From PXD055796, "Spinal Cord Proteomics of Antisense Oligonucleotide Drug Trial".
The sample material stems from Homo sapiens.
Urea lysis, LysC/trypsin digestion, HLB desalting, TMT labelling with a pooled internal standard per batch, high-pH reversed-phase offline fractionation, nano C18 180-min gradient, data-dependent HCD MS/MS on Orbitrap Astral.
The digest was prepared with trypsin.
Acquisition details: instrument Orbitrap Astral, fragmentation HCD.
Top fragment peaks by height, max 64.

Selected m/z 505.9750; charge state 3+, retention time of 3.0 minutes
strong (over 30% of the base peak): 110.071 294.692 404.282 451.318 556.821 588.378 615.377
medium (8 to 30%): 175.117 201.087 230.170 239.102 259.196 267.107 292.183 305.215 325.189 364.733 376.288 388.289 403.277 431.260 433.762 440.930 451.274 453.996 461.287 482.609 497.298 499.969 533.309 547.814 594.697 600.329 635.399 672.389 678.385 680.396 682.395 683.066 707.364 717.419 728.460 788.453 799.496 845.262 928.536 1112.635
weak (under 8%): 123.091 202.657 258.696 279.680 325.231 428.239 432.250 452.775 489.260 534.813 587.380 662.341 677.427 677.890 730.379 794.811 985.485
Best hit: (tmtpro)-VPGGLAEHK(tmtpro)
Certainty: confident, 99%
PTMs: a TMTpro tag on the N-terminus and a TMTpro tag on K9 | Chemical formula: C56[13C]14H116N14[15N]4O18 | Calculated mass: 1514.9066 Da | Matched intensity: 62% | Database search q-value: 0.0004 | Taxon: Homo sapiens | Observed mass: 1514.903 Da | Order not shown by the fragments: P2-G4
Ion assignments: 110.07 immonium H | 201.09 int. AE | 267.11 int. EH | 294.69 y2 2+ | 305.22 intact tag | 376.29 a1 | 404.28 b1 | 451.27 y5 2+ | 451.32 y1 | 499.97 precursor-H2O 3+ | 547.81 y8-H2O 2+ | 556.82 y8 2+ | 587.38 a4 | 588.38 y2 | 615.38 b4 | 717.42 y3 | 728.46 b5 | 788.45 y4 | 799.50 b6 | 928.54 b7 | 1112.64 y8